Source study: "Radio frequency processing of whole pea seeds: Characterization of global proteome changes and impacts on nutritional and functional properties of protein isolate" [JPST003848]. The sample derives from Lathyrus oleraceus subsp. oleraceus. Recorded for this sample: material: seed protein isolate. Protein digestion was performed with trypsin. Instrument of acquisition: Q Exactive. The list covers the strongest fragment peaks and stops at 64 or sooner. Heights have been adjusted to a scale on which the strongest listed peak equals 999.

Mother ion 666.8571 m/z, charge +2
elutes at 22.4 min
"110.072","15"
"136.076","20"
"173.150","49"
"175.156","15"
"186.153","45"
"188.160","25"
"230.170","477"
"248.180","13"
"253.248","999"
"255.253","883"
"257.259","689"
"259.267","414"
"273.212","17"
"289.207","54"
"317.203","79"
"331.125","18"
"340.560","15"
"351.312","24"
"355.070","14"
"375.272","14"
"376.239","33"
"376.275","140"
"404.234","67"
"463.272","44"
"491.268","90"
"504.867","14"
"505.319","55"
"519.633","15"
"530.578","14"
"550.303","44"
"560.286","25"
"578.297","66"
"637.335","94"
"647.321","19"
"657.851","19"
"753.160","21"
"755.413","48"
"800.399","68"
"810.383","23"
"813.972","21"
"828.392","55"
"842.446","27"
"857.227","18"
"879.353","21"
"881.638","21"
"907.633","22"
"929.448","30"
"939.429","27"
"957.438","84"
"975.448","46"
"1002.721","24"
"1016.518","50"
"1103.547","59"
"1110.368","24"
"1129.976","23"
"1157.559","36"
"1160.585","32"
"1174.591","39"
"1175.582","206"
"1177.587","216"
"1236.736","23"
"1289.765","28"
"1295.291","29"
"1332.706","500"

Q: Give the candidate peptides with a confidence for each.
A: {"[TMT6plex]-SSSSSYEK[TMT6plex]": "confident"}

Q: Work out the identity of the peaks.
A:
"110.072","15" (?)
"136.076","20" (imm Y)
"173.150","49" (?)
"175.156","15" (?)
"186.153","45" (?)
"188.160","25" (?)
"230.170","477" (whole tag)
"248.180","13" (?)
"253.248","999" (?)
"255.253","883" (?)
"257.259","689" (?)
"259.267","414" (?)
"273.212","17" (?)
"289.207","54" (a1+)
"317.203","79" (b1+)
"331.125","18" (?)
"340.560","15" (?)
"351.312","24" (?)
"355.070","14" (?)
"375.272","14" (?)
"376.239","33" (a2+)
"376.275","140" (y1+)
"404.234","67" (b2+)
"463.272","44" (a3+)
"491.268","90" (b3+)
"504.867","14" (?)
"505.319","55" (y2+)
"519.633","15" (?)
"530.578","14" (?)
"550.303","44" (a4+)
"560.286","25" (b4-H2O+)
"578.297","66" (b4+)
"637.335","94" (?)
"647.321","19" (b5-H2O+)
"657.851","19" (parent-H2O++)
"753.160","21" (?)
"755.413","48" (y4+)
"800.399","68" (a6+)
"810.383","23" (b6-H2O+)
"813.972","21" (?)
"828.392","55" (b6+)
"842.446","27" (y5+)
"857.227","18" (?)
"879.353","21" (?)
"881.638","21" (?)
"907.633","22" (?)
"929.448","30" (?)
"939.429","27" (b7-H2O+)
"957.438","84" (b7+)
"975.448","46" (?)
"1002.721","24" (?)
"1016.518","50" (y7+)
"1103.547","59" (?)
"1110.368","24" (?)
"1129.976","23" (?)
"1157.559","36" (?)
"1160.585","32" (?)
"1174.591","39" (?)
"1175.582","206" (?)
"1177.587","216" (?)
"1236.736","23" (?)
"1289.765","28" (?)
"1295.291","29" (?)
"1332.706","500" (parent+)

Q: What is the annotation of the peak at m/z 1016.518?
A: The peak at m/z 1016.518 is assigned to y7+, which represents the last 7 residues (SSSSYEK), charge 1+.

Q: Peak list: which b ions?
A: b1, b2, b3, b4, b6 and b7.

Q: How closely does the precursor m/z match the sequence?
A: Computed m/z 666.8560, giving +1.6 ppm error.